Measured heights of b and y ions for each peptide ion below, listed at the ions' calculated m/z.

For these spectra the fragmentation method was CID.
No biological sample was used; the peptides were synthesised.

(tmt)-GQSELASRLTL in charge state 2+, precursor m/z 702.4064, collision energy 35
233.150  4 = y2
287.192  10 = b1
346.234  1 = y3
387.248  6 = y7(2+)
415.250  18 = b2
502.282  17 = b3
529.793  100 = b8(2+)
559.314  2 = y10(2+)
586.335  25 = b9(2+)
589.367  13 = y5
631.325  69 = b4
636.859  87 = b10(2+)
660.404  18 = y6
744.409  41 = b5
773.488  49 = y7
815.446  49 = b6
902.478  25 = b7
989.563  25 = y9
1117.621  8 = y10

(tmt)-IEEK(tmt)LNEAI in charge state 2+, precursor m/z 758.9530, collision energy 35
343.254  5 = b1
472.297  8 = b2
479.802  8 = b4(2+)
536.344  8 = b5(2+)
593.366  27 = b6(2+)
601.339  9 = b3
657.887  100 = b7(2+)
693.406  67 = b8(2+)
916.567  10 = y6
958.597  2 = b4
1045.609  10 = y7
1071.681  2 = b5
1174.652  13 = y8

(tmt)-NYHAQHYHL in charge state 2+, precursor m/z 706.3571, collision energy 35
269.161  14 = y2
432.224  8 = y3
490.749  24 = b6(2+)
507.276  3 = b2
534.754  1 = y8(2+)
569.283  13 = y4
572.280  40 = b7(2+)
640.810  100 = b8(2+)
644.335  18 = b3
697.342  44 = y5
715.372  8 = b4
768.379  4 = y6
843.431  17 = b5
980.490  22 = b6
1143.553  35 = b7

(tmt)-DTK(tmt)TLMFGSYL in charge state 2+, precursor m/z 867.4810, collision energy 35
295.165  2 = y2
345.197  11 = b1
446.245  1 = b2
509.321  21 = b5(2+)
574.841  53 = b6(2+)
586.287  4 = y5
648.375  44 = b7(2+)
676.886  34 = b8(2+)
695.386  2 = y10(2+)
717.328  4 = y6
720.402  100 = b9(2+)
801.934  83 = b10(2+)
803.503  36 = b3
830.412  4 = y7
904.550  3 = b4
931.459  2 = y8
1017.634  10 = b5
1148.675  17 = b6
1295.743  2 = b7
1389.765  9 = y10
1439.797  5 = b9

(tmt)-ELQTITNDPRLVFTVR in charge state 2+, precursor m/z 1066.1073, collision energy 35
359.213  1 = b1
472.297  2 = b2
494.309  1 = y8(2+)
600.355  4 = b3
701.403  3 = b4
734.456  1 = y6
814.487  6 = b5
887.005  4 = y15(2+)
915.535  3 = b6
987.610  100 = y8
1029.578  2 = b7
1144.605  100 = b8

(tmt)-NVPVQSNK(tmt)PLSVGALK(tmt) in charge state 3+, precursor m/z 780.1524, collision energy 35
344.213  20 = b1
376.276  19 = y1
443.282  24 = b2
458.805  6 = y7(2+)
489.360  4 = y2
507.331  1 = y8(2+)
560.397  5 = y3
617.418  17 = y4
639.403  4 = b4
663.401  29 = b8(2+)
685.960  8 = y9(2+)
711.927  3 = b9(2+)
716.487  19 = y5
742.982  3 = y10(2+)
767.461  5 = b5
768.469  17 = b10(2+)
786.498  2 = y11(2+)
803.519  13 = y6
811.985  9 = b11(2+)
850.527  8 = y12(2+)
854.493  2 = b6
861.519  12 = b12(2+)
890.030  9 = b13(2+)
900.061  5 = y13(2+)
916.603  7 = y7
925.549  12 = b14(2+)
948.588  100 = y14(2+)
968.536  4 = b7
982.091  13 = b15(2+)
998.122  13 = y15(2+)
1013.656  26 = y8
1325.794  1 = b8
1422.847  1 = b9

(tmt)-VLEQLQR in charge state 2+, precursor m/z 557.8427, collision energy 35
175.119  24 = y1
303.178  6 = y2
329.239  57 = b1
416.262  8 = y3
442.323  49 = b2
544.320  85 = y4
571.365  100 = b3
673.363  29 = y5
699.424  96 = b4
786.447  92 = y6
812.508  64 = b5
940.567  59 = b6

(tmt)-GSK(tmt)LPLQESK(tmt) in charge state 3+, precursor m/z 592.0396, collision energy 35
188.642  2 = y1(2+)
287.192  2 = b1
366.244  32 = b3(2+)
374.224  2 = b2
376.276  25 = y1
422.786  100 = b4(2+)
463.308  67 = y2
465.777  8 = y6(2+)
471.313  20 = b5(2+)
522.319  2 = y7(2+)
527.855  83 = b6(2+)
656.405  70 = b8(2+)
699.922  18 = b9(2+)
700.948  15 = y8(2+)
720.409  45 = y4
731.482  18 = b3
744.464  15 = y9(2+)
833.493  12 = y5
844.566  22 = b4
930.546  50 = y6
1043.630  5 = y7
1054.703  5 = b6